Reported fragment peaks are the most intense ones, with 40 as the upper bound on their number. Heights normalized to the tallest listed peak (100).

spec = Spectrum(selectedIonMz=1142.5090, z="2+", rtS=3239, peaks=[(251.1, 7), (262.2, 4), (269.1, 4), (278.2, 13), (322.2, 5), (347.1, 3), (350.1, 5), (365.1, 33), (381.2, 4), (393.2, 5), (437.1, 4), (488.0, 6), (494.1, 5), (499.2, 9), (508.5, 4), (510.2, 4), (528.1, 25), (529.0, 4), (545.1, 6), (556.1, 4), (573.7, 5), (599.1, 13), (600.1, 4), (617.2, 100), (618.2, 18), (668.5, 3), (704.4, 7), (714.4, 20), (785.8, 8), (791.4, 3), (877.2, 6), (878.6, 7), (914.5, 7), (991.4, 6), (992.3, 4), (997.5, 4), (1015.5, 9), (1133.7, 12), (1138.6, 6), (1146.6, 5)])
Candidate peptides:
- ERESDPSLTMFNYWYSMK, firm
Modified residues: none | Elemental formula: C102H146N24O32S2 | Calculated mass: 2282.9976 Da | Cleavages seen: 8 of 17 | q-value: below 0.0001 | Protein: Trifunctional nucleotide phosphoesterase protein YfkN (yfkN, O34313) | Residues: 1234-1251 | Protein's organism: Bacillus subtilis | Observed mass: 2283.003 Da | Order not fixed by the main ion series: E1-D5, P6-L8, N12-W14, M17-K18
Peak identities: {"278.2": "y(2)", "365.1": "y(3)", "528.1": "y(4)", "991.4": "y(7)", "1138.6": "y(8)", "617.2": "b(5)", "914.5": "b(8)", "1015.5": "b(9)", "1146.6": "b(10)", "347.1": "y(3)-H2O", "510.2": "y(4)-H2O", "269.1": "b(2)-NH3", "599.1": "b(5)-H2O", "997.5": "b(9)-H2O", "714.4": "y(5) or b(6)", "1133.7": "precursor-H2O²⁺", "529.0": "y(4) M+1", "618.2": "b(5) M+1", "992.3": "y(7) M+1"}

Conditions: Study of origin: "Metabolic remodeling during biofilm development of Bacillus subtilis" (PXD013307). Species sampled: Bacillus subtilis subsp. subtilis NCIB 3610 = ATCC 6051 = DSM 10. Recorded for this sample: strain: NCIB 3610; material: pellicle biofilm cells; time: 28 h. For digestion, trypsin was used. Fragmentation used: HCD. Fragment m/z values are accurate only to about 0.5.